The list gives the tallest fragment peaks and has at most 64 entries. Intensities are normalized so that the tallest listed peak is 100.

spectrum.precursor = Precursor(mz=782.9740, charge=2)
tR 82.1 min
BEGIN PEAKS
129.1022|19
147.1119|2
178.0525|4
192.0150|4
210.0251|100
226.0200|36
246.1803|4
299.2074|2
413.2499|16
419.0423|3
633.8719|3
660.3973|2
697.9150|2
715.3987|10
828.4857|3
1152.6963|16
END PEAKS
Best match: VAKNPVKLPSGVEVK
Estimated confidence: very high, 99%
Alternatives: n/a
PTMs: none
Calculated mass: 1563.9348 Da
Matched intensity: 34%
Bond coverage: 7 of 14
Taxon: Pseudomonas putida
Neutral mass: 1563.933 Da
Order taken from the database: V1-A2, P5-K7, P9-E13
Explained peaks: y1 (147.11), y2 (246.18), y7 (715.40), y8 (828.49), y11 (1152.70), y12(2+) (633.87), y13(2+) (697.92), b3 (299.21), b4 (413.25), y1-H2O (129.10)

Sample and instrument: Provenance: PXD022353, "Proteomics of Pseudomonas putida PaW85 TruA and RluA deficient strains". Sample from Pseudomonas putida KT2440. Conditions of this sample: strain: PaW85 (KT2440 isogenic); material: whole cells; genotype: rluA deletion; medium: M9 glucose + casamino acids; time: mid-log phase. Enzyme: trypsin. The instrument in this experiment was LTQ Orbitrap XL.